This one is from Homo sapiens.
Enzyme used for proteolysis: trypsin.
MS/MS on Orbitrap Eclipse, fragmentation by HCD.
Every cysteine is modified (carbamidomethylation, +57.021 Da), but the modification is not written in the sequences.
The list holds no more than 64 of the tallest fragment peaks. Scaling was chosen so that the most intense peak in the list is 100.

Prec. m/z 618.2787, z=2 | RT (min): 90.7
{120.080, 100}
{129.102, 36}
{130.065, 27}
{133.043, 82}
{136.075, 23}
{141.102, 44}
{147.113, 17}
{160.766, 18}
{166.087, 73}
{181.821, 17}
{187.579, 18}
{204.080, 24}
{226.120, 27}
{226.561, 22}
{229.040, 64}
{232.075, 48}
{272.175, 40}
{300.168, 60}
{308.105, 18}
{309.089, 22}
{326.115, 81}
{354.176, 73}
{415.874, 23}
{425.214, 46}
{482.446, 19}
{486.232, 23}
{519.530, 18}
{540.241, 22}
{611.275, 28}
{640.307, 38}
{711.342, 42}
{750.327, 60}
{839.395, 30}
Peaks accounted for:
imm F	120.080
imm C(cam)	133.043
y1	166.087
int AC-CO	204.080
int AC	232.075
a2	272.175
b2	300.168
y2-H2O	308.105
y2	326.115
int PGAQ	354.176
int PGAQA	425.214
b4	486.232
b6	640.307
b7	711.342
y7	750.327
b8	839.395
Proposed sequence: LWADPGAQACF
Certainty: 99%
Modified residues: only the fixed ones
Mass error: -1.0 ppm
Intensity explained: 65%
Bonds covered: 7 of 10
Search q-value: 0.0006
Protein match: Guanine nucleotide-binding protein G(z) subunit alpha (GNAZ, P19086)
Position in protein: 131-141
Taxon: Homo sapiens
Cleavage: one end was not made by the enzyme